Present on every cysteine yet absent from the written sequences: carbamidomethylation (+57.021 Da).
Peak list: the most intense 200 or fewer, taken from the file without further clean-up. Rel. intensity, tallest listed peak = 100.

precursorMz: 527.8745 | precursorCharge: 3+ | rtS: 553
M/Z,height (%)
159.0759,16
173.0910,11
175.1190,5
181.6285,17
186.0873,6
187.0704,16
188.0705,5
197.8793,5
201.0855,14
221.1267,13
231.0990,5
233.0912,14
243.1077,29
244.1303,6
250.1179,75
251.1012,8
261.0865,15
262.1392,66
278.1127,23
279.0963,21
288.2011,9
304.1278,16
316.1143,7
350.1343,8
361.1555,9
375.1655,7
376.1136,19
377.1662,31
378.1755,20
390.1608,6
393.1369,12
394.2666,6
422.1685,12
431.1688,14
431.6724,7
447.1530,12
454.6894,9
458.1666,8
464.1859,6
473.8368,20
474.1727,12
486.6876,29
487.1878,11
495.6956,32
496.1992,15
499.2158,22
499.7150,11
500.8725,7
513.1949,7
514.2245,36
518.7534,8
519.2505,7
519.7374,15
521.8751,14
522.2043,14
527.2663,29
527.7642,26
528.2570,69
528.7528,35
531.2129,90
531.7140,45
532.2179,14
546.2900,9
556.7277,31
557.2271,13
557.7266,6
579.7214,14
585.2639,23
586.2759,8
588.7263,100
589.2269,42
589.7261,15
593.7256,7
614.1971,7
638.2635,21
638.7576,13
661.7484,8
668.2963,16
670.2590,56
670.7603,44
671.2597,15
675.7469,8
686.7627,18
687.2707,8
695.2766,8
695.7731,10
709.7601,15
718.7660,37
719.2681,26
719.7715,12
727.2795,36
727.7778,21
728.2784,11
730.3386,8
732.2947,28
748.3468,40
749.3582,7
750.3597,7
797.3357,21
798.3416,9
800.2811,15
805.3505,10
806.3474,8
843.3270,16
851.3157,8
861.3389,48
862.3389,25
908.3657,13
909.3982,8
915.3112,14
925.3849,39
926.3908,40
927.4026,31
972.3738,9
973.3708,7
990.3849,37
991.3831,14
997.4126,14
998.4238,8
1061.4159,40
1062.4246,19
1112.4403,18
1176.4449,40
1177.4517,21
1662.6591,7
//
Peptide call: GANYDAEEM(ox)AHDDK
Certainty: confident
Modified residues: oxidation on M9 | Chemical formula: C63H92N18O28S | Precursor error: -2.0 ppm | Share of listed intensity explained: 65% | Cleavages seen: 11 of 13 | From protein: High-affinity hexose transporter HXT6 (HXT6, P39003) | Location: 547-560 | Neutral mass: 1580.602 Da | Order not shown by the fragments: G1-A2, D13-K14
Labelled peaks:
159.0759,internal DA-CO
173.0910,internal AE-CO
186.0873,internal AN
187.0704,internal DA
201.0855,internal AE
243.1077,b_3
244.1303,y_2-H2O
250.1179,internal NY-CO
251.1012,internal YD-CO
262.1392,y_2
278.1127,internal NY
279.0963,internal YD
316.1143,internal DAE
350.1343,internal YDA
377.1662,y_3
393.1369,internal NYD
422.1685,y_7-H2O++
431.1688,y_7++
431.6724,y_7++ 13C
486.6876,y_8-H2O++
487.1878,y_8-H2O++ 13C
495.6956,y_8++
496.1992,y_8++ 13C
499.2158,y_9-CH4SO++
499.7150,y_9-CH4SO++ 13C
514.2245,y_4
521.8751,precursor-H2O+++
531.2129,y_9++
531.7140,y_9++ 13C
532.2179,y_9++ 13C2
556.7277,y_10-CH4SO++
557.2271,y_10-CH4SO++ 13C
557.7266,y_10-CH4SO++ 13C2
579.7214,y_10-H2O++
585.2639,y_5
588.7263,y_10++
589.2269,y_10++ 13C
589.7261,y_10++ 13C2
661.7484,y_11-NH3++
668.2963,y_6-CH4SO
670.2590,y_11++
670.7603,y_11++ 13C
671.2597,y_11++ 13C2
695.2766,y_12-CH4SO++
695.7731,y_12-CH4SO++ 13C
718.7660,y_12-NH3++
719.2681,y_12-NH3++ 13C
719.7715,y_12-NH3++ 13C2
727.2795,y_12++
727.7778,y_12++ 13C
728.2784,y_12++ 13C2
732.2947,y_6
797.3357,y_7-CH4SO
798.3416,y_7-CH4SO 13C
843.3270,y_7-H2O
861.3389,y_7
862.3389,y_7 13C
972.3738,y_8-H2O
973.3708,y_8-H2O 13C
990.3849,y_8
991.3831,y_8 13C
1061.4159,y_9
1062.4246,y_9 13C
1112.4403,y_10-CH4SO
1176.4449,y_10
1177.4517,y_10 13C

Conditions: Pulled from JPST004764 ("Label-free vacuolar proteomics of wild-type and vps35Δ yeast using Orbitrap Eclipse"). The sample under study is from Saccharomyces cerevisiae. Sample details: strain: BY4741; material: isolated vacuoles; genotype: vps35 deletion; time: stationary phase. Enzyme used for proteolysis: trypsin. These are HCD spectra acquired on Orbitrap Eclipse.